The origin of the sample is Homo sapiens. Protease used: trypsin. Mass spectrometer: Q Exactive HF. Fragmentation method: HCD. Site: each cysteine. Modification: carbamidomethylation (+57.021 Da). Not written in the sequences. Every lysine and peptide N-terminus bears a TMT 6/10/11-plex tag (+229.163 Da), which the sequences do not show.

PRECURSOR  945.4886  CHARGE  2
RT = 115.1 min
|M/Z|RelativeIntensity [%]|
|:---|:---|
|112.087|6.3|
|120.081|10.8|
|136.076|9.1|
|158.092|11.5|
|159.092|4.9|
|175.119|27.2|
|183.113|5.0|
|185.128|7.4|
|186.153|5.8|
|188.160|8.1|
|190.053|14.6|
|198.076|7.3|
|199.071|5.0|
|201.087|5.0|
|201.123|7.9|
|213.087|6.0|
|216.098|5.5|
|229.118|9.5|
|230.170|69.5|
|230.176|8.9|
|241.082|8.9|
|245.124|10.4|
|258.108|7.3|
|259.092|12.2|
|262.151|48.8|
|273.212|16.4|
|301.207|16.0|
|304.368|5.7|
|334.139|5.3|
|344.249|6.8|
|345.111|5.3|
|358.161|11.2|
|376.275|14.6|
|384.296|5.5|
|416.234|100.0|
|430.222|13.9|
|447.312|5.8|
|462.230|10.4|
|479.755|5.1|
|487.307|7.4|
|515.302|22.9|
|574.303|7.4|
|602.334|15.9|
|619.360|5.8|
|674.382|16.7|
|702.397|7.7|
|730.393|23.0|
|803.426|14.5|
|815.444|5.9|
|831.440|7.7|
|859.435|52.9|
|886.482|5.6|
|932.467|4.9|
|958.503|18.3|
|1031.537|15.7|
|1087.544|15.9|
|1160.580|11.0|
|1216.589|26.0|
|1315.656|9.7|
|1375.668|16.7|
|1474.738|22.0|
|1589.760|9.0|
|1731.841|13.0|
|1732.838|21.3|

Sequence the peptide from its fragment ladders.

For precursor m/z 945.4886 and charge 2+: neutral mass 1888.963 Da.

y series, C-terminal residue first, counted from water plus a proton (19.018):
y1 175.119: +156.101 = R
y2 262.151: +87.032 = S
y4 462.230: +200.079 = a gap that fits A + E (order open)
y6 674.382: +212.152 = a gap that fits L/I + V (order open)
y7 803.426: +129.044 = E
y8 932.467: +129.041 = E
y9 1031.537: +99.070 = V
y10 1160.580: +129.043 = E
y12 1375.668: +215.088 = a gap that fits N + T, or Q + S (order open)
y13 1474.738: +99.070 = V
y14 1589.760: +115.022 = D
Delta (MH+ - last y): 300.21 = A with the terminal +229.16

b series, read from the N-terminus, beginning at a proton (1.007):
b1 301.207: +300.200 = A with the terminal +229.16
b2 416.234: +115.027 = D
b3 515.302: +99.068 = V
b4 602.334: +87.032 = S
b5 730.393: +128.059 = Q
b6 859.435: +129.042 = E
b7 958.503: +99.068 = V
b8 1087.544: +129.041 = E
b9 1216.589: +129.045 = E
b10 1315.656: +99.067 = V

b 1315.656 plus y 462.230 differs from the neutral mass plus two protons by 113.09 = L/I

What the steps support is ADVSQEVEEVL<200.079>SR; they leave the rest open. L = Leu or Ile.

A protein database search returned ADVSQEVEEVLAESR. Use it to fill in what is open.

The gap of 200.079 is AE, calculated 200.080.
Peptide mass: 1888.958 Da (calculated).

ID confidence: almost certain
Interpreted peaks: 175.119 y1; 262.151 y2; 462.230 y4; 674.382 y6; 803.426 y7; 932.467 y8; 1031.537 y9; 1160.580 y10; 1375.668 y12; 1474.738 y13; 1589.760 y14; 301.207 b1; 416.234 b2; 515.302 b3; 602.334 b4; 730.393 b5; 859.435 b6; 958.503 b7; 1087.544 b8; 1216.589 b9; 1315.656 b10; 158.092 y1-NH3; 245.124 y2-NH3; 273.212 a1; 487.307 a3; 702.397 a5; 831.440 a6; 185.128 internal LA; 201.087 internal AE; 201.123 internal EV-CO; 216.098 internal SQ; 229.118 internal EV; 241.082 internal EE-H2O; 258.108 internal QE; 259.092 internal EE; 358.161 internal EVE; 112.087 imm. R-NH3; 230.170 whole tag